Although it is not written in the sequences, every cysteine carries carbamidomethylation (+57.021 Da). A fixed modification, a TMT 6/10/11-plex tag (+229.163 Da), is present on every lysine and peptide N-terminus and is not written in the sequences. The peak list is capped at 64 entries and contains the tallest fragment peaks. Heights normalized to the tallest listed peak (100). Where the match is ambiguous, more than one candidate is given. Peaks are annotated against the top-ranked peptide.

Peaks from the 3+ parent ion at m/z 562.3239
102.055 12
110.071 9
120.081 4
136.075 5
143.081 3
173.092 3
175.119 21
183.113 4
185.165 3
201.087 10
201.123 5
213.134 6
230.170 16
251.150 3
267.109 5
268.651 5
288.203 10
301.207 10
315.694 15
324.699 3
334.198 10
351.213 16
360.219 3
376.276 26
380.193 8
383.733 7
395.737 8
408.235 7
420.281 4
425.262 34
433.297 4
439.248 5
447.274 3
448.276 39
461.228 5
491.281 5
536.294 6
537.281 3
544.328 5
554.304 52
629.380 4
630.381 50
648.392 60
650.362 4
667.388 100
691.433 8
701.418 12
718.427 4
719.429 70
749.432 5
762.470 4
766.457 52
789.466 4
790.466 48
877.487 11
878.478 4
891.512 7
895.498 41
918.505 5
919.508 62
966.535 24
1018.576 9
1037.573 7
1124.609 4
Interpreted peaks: 175.119 is y1 +R; 288.203 is y2 +L; 425.262 is y3 +H; 213.134 is y3^2+; 554.304 is y4 +E; 667.388 is y5 +L; 334.198 is y5^2+; 766.457 is y6 +V; 383.733 is y6^2+; 895.498 is y7 +E; 966.535 is y8 +A; 1037.573 is y9 +A; 1124.609 is y10 +S; 301.207 is b1 +A; 448.276 is b2 +F; 648.392 is b4 +LS; 719.429 is b5 +A; 790.466 is b6 +A; 919.508 is b7 +E; 1018.576 is b8 +V; 408.235 is y3-NH3; 536.294 is y4-H2O; 537.281 is y4-NH3; 268.651 is y4-H2O^2+; 650.362 is y5-NH3; 749.432 is y6-NH3; 877.487 is y7-H2O; 878.478 is y7-NH3; 439.248 is y7-H2O^2+; 630.381 is b4-H2O; 701.418 is b5-H2O; 420.281 is a2; 691.433 is a5; 762.470 is a6; 891.512 is a7; 143.081 is internal-AA; 173.092 is internal-AE-CO; 183.113 is internal-LS-H2O; 201.087 is internal-AE; 201.123 is internal-LS; 251.150 is internal-HL; 267.109 is internal-EH; 380.193 is internal-LEH; 102.055 is imm(E); 110.071 is imm(H); 120.081 is imm(F); 230.170 is tag ion
Top candidate: AFLSAAEVLEHLR [confident]
Modifications: only the fixed ones
Calculated monoisotopic mass: 1683.9511 Da
Mass error: -0.7 ppm
Matched intensity: 88%
Cleavages seen: 12 of 12
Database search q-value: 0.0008
Source protein: Ketimine reductase mu-crystallin (CRYM, A0ABI7YTM2)
Position in protein: 6-18
Neutral mass: 1683.950 Da
Residues whose order the peaks leave open: none

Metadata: The sample was prepared from Felis catus. Tissue bead-beaten in RIPA, spiked with beta-lactoglobulin, reduced, alkylated, acetone precipitated, trypsin/Lys-C digested, TMT 6-plex labelled, pooled, RP and SCX cleaned; nanoLC-MS/MS on Orbitrap Fusion Lumos, three injections per TMT set. Conditions of this sample: material: kidney medulla. Digestion: trypsin. Acquisition was done on Orbitrap Fusion Lumos.